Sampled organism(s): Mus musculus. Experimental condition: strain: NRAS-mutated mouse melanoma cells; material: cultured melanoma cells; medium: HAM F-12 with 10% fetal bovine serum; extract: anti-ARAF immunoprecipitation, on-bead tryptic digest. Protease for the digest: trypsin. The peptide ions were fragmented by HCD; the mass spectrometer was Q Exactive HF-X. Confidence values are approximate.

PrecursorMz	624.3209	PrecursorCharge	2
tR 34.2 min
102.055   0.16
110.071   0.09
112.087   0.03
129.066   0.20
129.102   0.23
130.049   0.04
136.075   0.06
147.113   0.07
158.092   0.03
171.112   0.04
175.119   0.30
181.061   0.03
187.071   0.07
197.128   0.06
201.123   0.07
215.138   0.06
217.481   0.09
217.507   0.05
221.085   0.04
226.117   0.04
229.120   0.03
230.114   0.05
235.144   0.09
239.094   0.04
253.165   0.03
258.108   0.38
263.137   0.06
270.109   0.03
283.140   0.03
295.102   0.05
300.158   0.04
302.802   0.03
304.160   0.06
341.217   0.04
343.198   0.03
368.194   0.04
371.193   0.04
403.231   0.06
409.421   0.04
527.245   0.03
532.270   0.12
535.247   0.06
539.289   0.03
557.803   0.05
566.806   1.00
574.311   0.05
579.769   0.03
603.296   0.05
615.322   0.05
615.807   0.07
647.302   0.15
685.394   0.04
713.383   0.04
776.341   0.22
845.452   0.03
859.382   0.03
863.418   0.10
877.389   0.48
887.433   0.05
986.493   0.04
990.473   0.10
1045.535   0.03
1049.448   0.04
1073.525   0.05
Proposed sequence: DLRSQLSSGER [99%]
Formula: C49H86N18O20 | Theoretical neutral mass: 1246.6266 Da | Matched intensity: 37% | Protein: Mapk-regulated corepressor-interacting protein 1 (Mcrip1, Q3UGS4) | Neutral mass: 1246.627 Da | Order not fixed by the main ion series: S4-L6, S7-G9
Fragment matches: E immonium at 102.06; R-NH3 immonium at 112.09; y1-NH3+ at 158.09; y1+ at 175.12; a2+ at 201.12; b2+ at 229.12; y2+ at 304.16; b3-NH3+ at 368.19; y5+ at 535.25; y10-H2O++ at 557.80; y10++ at 566.81; p-H2O++ at 615.32; p-NH3++ at 615.81; a6+ at 685.39; b6+ at 713.38; y8+ at 863.42; b10+ at 1073.53